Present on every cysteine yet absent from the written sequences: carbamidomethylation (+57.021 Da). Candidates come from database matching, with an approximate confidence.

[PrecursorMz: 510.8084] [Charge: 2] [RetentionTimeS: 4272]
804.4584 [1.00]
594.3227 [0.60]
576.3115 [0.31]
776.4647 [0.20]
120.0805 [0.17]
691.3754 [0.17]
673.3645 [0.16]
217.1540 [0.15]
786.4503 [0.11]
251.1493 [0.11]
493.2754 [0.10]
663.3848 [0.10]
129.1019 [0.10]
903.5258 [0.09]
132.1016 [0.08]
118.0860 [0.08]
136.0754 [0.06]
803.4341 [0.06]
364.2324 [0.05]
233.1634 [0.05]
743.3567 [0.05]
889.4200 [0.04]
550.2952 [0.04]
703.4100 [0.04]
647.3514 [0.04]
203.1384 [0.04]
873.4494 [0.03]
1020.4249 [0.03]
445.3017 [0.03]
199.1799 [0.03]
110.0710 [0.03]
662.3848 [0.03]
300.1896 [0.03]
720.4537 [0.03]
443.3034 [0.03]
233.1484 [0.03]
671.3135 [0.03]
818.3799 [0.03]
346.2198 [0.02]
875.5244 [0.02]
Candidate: HLLETPLVV - confident
Mods: none
Monoisotopic mass: 1019.6015 Da
Mass error: +0.7 ppm
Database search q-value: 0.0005
Identified fragments: {"b7": 804.4584, "b5": 594.3227, "b5-H2O": 576.3115, "a7": 776.4647, "b6": 691.3754, "b6-H2O": 673.3645, "y2": 217.1540, "b7-H2O": 786.4503, "b2": 251.1493, "b4": 493.2754, "a6": 663.3848, "b8": 903.5258, "y1": 118.0860, "b3": 364.2324, "imm. H": 110.0710, "b3-H2O": 346.2198}

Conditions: The sample: organism: Homo sapiens infected with Mycobacterium bovis BCG; strain: THP-1; material: macrophage-like cells (PMA-differentiated); treatment: infection with BCG-GFP; extract: HLA class I-bound peptides (W6/32 immunoprecipitation); fraction: pooled odd HPLC fractions. No digest: the peptides were measured without adding a protease. Instrument for these spectra: Orbitrap Fusion Lumos.